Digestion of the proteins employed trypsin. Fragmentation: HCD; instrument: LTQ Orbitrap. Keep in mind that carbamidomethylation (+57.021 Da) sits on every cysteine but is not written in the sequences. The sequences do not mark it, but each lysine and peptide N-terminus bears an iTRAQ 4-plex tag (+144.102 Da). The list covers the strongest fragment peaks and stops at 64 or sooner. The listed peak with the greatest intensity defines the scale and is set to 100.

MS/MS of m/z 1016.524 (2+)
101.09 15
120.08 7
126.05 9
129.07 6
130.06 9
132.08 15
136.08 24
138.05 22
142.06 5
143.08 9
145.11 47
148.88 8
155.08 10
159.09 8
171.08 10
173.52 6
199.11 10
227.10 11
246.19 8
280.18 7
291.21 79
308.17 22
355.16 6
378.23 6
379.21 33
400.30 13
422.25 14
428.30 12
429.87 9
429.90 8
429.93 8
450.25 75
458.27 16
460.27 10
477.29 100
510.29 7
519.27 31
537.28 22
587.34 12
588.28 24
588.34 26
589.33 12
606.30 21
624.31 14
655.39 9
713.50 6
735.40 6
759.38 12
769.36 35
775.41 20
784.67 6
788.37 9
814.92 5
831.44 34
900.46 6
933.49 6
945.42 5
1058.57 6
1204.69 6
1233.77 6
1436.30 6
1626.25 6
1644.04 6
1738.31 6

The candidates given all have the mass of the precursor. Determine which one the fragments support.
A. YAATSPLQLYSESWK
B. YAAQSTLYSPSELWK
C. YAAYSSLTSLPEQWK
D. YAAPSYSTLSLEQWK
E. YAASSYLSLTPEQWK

YAASSYLSLTPEQWK, candidate E.

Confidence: high
Peaks accounted for: 136.08 imm(Y), 143.08 AA internal, 145.11 cleaved tag, 159.09 imm(W), 199.11 TP internal, 227.10 PE internal, 280.18 a1, 291.21 y1, 308.17 b1, 355.16 PEQ internal, 379.21 b2, 422.25 a3, 450.25 b3, 460.27 y2-NH3, 477.29 y2, 519.27 b4-H2O, 537.28 b4, 587.34 y3-H2O, 606.30 b5-H2O, 624.31 b5, 769.36 b6-H2O, 831.44 y5, 900.46 b7